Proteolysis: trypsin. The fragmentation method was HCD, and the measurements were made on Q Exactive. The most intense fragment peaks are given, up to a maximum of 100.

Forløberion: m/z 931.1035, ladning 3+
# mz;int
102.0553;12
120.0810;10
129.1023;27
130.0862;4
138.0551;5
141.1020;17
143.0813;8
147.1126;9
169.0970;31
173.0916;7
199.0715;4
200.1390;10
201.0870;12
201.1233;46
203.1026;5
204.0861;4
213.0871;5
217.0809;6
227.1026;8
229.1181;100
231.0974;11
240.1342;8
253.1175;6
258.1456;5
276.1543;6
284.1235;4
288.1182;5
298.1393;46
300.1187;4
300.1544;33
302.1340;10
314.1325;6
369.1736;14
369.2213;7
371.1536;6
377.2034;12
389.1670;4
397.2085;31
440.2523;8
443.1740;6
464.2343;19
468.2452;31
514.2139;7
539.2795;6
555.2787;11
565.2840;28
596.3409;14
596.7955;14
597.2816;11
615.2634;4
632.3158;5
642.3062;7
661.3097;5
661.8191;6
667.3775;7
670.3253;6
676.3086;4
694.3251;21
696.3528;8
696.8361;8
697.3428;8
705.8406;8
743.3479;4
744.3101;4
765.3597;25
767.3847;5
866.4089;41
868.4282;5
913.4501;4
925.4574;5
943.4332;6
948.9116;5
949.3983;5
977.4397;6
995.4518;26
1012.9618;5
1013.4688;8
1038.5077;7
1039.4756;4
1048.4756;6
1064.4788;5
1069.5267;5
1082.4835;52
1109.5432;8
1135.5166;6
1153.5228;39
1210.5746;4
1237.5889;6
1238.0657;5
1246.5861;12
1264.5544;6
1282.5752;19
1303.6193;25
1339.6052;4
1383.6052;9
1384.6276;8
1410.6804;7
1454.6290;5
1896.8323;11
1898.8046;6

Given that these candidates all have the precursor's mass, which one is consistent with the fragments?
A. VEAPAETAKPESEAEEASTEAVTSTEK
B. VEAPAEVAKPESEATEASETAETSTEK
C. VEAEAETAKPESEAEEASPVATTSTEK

Option B.

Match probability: 99%
Matched peaks:
| m/z | ion |
|---|---|
| 102.0553 | imm E |
| 129.1023 | y1-H2O |
| 130.0862 | y1-NH3 |
| 141.1020 | AP-CO internal |
| 147.1126 | y1 |
| 169.0970 | AP internal |
| 173.0916 | AT internal |
| 199.0715 | ES-H2O internal |
| 200.1390 | AK internal |
| 201.0870 | EA internal |
| 201.1233 | a2 |
| 203.1026 | TE-CO internal |
| 213.0871 | TE-H2O internal |
| 217.0809 | ES internal |
| 227.1026 | PE internal |
| 229.1181 | b2 |
| 231.0974 | TE internal |
| 240.1342 | APA internal |
| 258.1456 | y2-H2O |
| 276.1543 | y2 |
| 284.1235 | EAT-H2O internal |
| 288.1182 | SEA internal |
| 298.1393 | EAP internal |
| 300.1544 | b3 |
| 302.1340 | EAT internal |
| 314.1325 | PES internal |
| 369.1736 | EAPA internal |
| 377.2034 | y3 |
| 389.1670 | SEAT internal |
| 397.2085 | b4 |
| 440.2523 | a5 |
| 443.1740 | PESE internal |
| 464.2343 | y4 |
| 468.2452 | b5 |
| 514.2139 | PESEA internal |
| 565.2840 | y5 |
| 596.3409 | PAEVAK internal |
| 597.2816 | b6 |
| 615.2634 | PESEAT internal |
| 676.3086 | y6-H2O |
| 694.3251 | y6 |
| 696.3528 | b7 |
| 765.3597 | y7 |
| 767.3847 | b8 |
| 866.4089 | y8 |
| 948.9116 | y18++ |
| 977.4397 | y9-H2O |
| 995.4518 | y9 |
| 1012.9618 | y19++ |
| 1013.4688 | y19++ isotope |
| 1039.4756 | y20-H2O++ |
| 1048.4756 | y20++ |
| 1064.4788 | y10-H2O |
| 1082.4835 | y10 |
| 1135.5166 | y11-H2O |
| 1153.5228 | y11 |
| 1237.5889 | y24-H2O++ |
| 1238.0657 | y24-NH3++ |
| 1246.5861 | y24++ |
| 1264.5544 | y12-H2O |
| 1282.5752 | y12 |
| 1383.6052 | y13 |
| 1454.6290 | y14 |
| 1896.8323 | y18 |